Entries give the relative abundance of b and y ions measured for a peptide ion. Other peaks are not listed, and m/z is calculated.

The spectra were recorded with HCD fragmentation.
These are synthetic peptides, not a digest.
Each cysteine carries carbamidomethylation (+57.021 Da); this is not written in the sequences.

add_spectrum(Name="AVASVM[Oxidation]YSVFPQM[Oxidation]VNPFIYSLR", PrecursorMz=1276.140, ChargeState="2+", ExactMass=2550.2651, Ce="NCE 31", mz_values=[171.113,175.119,242.150,288.203,329.182,375.235,428.250,538.298,575.286,651.382,738.349,740.884,825.381,895.504,1009.547,1108.615,1255.650,1480.762,1627.830], intensity_values=[11,23,11,10,18,29,12,69,21,13,21,9,9,51,30,13,8,100,31], assignment=["b2","y1","b3","y2","b4","y3","b5","y4","b6","y5","b7","y12 2+","b8","y7","y8","y9","y10","y12","y13"])

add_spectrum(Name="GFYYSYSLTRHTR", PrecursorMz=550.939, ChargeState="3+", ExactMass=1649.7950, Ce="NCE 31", mz_values=[175.119,205.097,207.116,276.167,285.167,335.691,368.160,392.233,413.226,435.749,517.281,560.797,642.328,688.325,723.860], intensity_values=[6,12,1,1,1,1,6,1,3,3,11,67,100,1,96], assignment=["y1","b2","y3 2+","y2","y4 2+","y5 2+","b3","y6 2+","y3","y7 2+","y8 2+","y9 2+","y10 2+","b11 2+","y11 2+"])

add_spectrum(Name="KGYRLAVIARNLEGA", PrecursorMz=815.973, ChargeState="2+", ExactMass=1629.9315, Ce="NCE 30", mz_values=[276.119,451.285,486.803,505.288,564.854,618.372,621.875,641.883,659.347,678.417,689.409,723.415,730.384,742.938,751.926,771.449,788.478,843.468,901.562,942.537,972.599,1013.574,1126.658], intensity_values=[6,5,4,29,32,6,20,8,6,9,8,8,12,100,13,27,16,16,15,18,9,32,43], assignment=["y3","b8 2+","b9 2+","b4","b10 2+","b5","b11 2+","y12 2+","y6","b12 2+","b6","y13 2+","y7","b13 2+","y14 2+","b14 2+","b7","y8","b8","y9","b9","y10","y11"])

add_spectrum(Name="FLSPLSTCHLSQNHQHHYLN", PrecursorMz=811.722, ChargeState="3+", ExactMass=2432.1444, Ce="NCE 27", mz_values=[261.160,348.192,639.292,811.385,844.379,894.903,938.419,994.961,1043.487,1043.498,1087.003], intensity_values=[17,9,1,100,2,3,12,5,29,29,36], assignment=["b2","b3","y10 2+","y6","y13 2+","y14 2+","y15 2+","y16 2+","y17 2+","b9","y18 2+"])

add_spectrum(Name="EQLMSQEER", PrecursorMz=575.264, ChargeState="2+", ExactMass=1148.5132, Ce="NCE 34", mz_values=[175.119,258.108,304.162,324.651,371.193,390.171,433.204,446.713,502.233,561.263,589.265,648.295,779.335,892.419,1020.478], intensity_values=[16,29,18,1,7,1,10,1,1,16,1,100,73,61,1], assignment=["y1","b2","y2","y5 2+","b3","y6 2+","y3","y7 2+","b4","y4","b5","y5","y6","y7","y8"])

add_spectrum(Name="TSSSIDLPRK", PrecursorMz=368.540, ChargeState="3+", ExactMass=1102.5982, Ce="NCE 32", mz_values=[147.113,152.111,189.087,200.637,257.179,303.214,314.692,363.151,371.235,400.267,414.751,458.267,501.783,513.351,591.262,628.378,741.462,828.494,915.526], intensity_values=[3,1,13,5,11,5,4,1,10,82,7,4,1,71,1,100,22,15,1], assignment=["y1","y2 2+","b2","y3 2+","y4 2+","y2","y5 2+","b4","y6 2+","y3","y7 2+","y8 2+","y9 2+","y4","b6","y5","y6","y7","y8"])

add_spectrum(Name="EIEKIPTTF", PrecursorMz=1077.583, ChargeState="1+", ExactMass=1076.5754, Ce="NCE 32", mz_values=[166.086,243.134,267.134,368.182,372.177,465.234,500.271,578.318,613.356,706.413,710.408,912.504], intensity_values=[2,28,12,3,35,27,32,10,100,3,2,3], assignment=["y1","b2","y2","y3","b3","y4","b4","y5","b5","y6","b6","b8"])

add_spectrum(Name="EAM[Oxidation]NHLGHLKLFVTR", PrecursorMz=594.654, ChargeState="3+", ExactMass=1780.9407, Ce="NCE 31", mz_values=[175.119,201.087,276.167,348.122,375.235,382.245,438.787,453.698,507.316,510.240,522.303,535.827,592.369,599.224,630.830,635.388,660.899,704.364,712.308,717.920,763.482,769.330,791.438,804.422,826.956,876.567,906.389,1013.625,1019.473,1070.647,1183.731], intensity_values=[15,9,5,4,13,14,13,11,14,5,62,27,32,5,5,100,25,2,5,26,46,3,13,1,1,15,9,2,4,7,3], assignment=["y1","b2","y2","b3","y3","y6 2+","y7 2+","b8 2+","y8 2+","b9 2+","y4","y9 2+","y10 2+","b5","b11 2+","y5","y11 2+","b12 2+","b6","y12 2+","y6","b7","y13 2+","b14 2+","y14 2+","y7","b8","y8","b9","y9","y10"])

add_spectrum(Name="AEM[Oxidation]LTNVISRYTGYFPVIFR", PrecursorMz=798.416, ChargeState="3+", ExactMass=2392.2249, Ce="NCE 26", mz_values=[175.119,201.087,316.200,348.122,389.734,461.206,562.254,566.295,631.393,698.350,709.883,753.399,775.365,778.461,808.393,809.941,859.475,888.450,916.496,941.524,967.020,975.482,998.546,1023.562,1097.080,1099.594], intensity_values=[15,18,17,37,4,8,6,19,69,16,8,44,19,31,14,54,30,15,58,16,100,6,51,63,29,18], assignment=["y1","b2","y5 2+","b3","y6 2+","b4","b5","b10 2+","y5","b12 2+","y11 2+","y12 2+","b7","y6","b14 2+","y13 2+","y14 2+","b8","y15 2+","y7","y16 2+","b9","y8","y17 2+","y18 2+","y9"])

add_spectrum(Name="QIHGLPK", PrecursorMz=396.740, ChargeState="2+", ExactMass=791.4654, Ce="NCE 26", mz_values=[147.113,242.150,244.166,276.169,332.711,357.250,414.271,436.230,549.314,551.330,646.367,664.414], intensity_values=[25,8,100,43,5,10,56,6,17,79,9,8], assignment=["y1","b2","y2","y5 2+","y6 2+","y3","y4","b4","b5","y5","b6","y6"])